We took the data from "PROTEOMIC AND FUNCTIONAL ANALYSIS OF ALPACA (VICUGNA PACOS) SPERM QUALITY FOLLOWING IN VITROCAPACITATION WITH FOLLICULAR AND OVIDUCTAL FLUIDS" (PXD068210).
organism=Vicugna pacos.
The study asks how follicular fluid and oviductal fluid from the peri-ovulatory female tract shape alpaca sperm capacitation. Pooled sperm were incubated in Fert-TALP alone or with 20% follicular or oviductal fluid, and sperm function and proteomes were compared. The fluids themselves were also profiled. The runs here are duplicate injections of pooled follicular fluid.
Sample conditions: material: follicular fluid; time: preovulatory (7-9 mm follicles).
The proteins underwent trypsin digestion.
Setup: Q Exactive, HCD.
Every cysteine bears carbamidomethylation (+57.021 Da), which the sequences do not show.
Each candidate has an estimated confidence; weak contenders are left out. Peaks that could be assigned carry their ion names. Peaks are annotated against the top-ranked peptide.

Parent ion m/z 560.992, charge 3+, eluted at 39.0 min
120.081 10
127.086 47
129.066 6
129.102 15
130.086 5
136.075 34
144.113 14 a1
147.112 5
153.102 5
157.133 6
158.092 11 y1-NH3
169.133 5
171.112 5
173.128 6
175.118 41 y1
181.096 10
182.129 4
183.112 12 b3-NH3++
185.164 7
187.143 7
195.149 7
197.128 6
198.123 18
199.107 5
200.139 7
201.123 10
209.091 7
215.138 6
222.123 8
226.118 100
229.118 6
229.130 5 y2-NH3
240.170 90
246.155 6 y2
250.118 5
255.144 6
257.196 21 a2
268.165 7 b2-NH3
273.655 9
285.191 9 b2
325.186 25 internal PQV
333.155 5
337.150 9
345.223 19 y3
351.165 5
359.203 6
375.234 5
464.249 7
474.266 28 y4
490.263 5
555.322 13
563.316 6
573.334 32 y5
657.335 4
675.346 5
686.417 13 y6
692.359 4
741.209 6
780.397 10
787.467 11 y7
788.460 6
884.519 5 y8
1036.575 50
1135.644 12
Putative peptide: K[Carbamyl]LPQVSTPTLVEVAR, probability 85%
Modifications: carbamylation on K1
Elemental formula: C74H129N21O23
Calculated monoisotopic mass: 1679.9570 Da
Bond coverage: 9 of 14
Species: Vicugna pacos
Stretches of unproven order: K1-L2, P3-T7